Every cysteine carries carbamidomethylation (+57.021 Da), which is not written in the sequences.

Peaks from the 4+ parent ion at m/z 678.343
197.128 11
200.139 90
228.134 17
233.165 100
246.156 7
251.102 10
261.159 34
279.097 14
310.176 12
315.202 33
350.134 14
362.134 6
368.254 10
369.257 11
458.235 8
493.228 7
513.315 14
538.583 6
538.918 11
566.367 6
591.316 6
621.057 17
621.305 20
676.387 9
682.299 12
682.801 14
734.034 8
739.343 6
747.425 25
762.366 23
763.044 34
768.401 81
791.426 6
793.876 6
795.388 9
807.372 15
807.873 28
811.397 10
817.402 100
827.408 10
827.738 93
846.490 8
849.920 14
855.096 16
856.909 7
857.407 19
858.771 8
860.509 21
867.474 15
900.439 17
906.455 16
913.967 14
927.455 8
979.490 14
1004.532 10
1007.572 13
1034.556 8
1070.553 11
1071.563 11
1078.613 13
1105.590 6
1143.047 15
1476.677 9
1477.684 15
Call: FLYSELMKYNSQTAKDSIFEPAK
Est. probability: 99%
Modifications: none | Elemental formula: C124H188N28O38S | Theoretical neutral mass: 2709.3360 Da | Protein's organism: Homo sapiens | Measured neutral mass: 2709.343 Da
Identified fragments: {"y3 +PAK": 315.202, "y5 +FE": 591.316, "y7 +SI": 791.426, "y8 +D": 906.455, "y9 +K": 1034.556, "y10 +A": 1105.590, "y15++": 849.920, "y16++ +K": 913.967, "y17++ +M": 979.490, "y19+++ +EL": 734.034, "y20+++ +S": 763.044, "y21+++ +Y": 817.402, "y22+++ +L": 855.096, "b2 +FL": 261.159, "y2-H2O": 200.139, "a2": 233.165, "int LYSE": 493.228}

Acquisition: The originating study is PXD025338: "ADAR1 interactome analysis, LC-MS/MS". The sample was obtained from Homo sapiens. The sample: strain: HEK-293T; material: cells. The proteins were cleaved with trypsin. Peptides were fragmented with HCD and the spectra were recorded on Q Exactive.